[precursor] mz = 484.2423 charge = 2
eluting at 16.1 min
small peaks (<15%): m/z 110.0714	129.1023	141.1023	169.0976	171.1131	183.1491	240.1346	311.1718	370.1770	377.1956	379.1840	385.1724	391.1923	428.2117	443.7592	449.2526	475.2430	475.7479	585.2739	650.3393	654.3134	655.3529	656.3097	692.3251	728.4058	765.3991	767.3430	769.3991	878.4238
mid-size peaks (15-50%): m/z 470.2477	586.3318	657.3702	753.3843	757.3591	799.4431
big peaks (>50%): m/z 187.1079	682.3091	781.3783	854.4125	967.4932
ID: MAHRGEVPA - confident
Calculated monoisotopic mass: 966.4705 Da
Backbone bonds with an ion: 4 of 8
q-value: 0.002
Taxon: Homo sapiens
Measured neutral mass: 966.470 Da
Fragment assignments: 110.0714 (imm H) | 169.0976 (y2-H2O) | 187.1079 (y2) | 391.1923 (b7++) | 654.3134 (a6) | 682.3091 (b6) | 753.3843 (a7) | 765.3991 (y7) | 781.3783 (b7) | 878.4238 (b8)

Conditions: Organism(s): Homo sapiens. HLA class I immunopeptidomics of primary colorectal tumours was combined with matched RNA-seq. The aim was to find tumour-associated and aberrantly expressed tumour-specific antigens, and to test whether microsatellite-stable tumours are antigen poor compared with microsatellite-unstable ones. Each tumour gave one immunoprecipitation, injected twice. Sample details: material: primary tumor tissue (colon); clinical group: colorectal adenocarcinoma; extract: HLA class I peptides (W6/32 immunoprecipitation). A protease was not used on the sample before the peptides were measured. These spectra were measured on Orbitrap Ascend.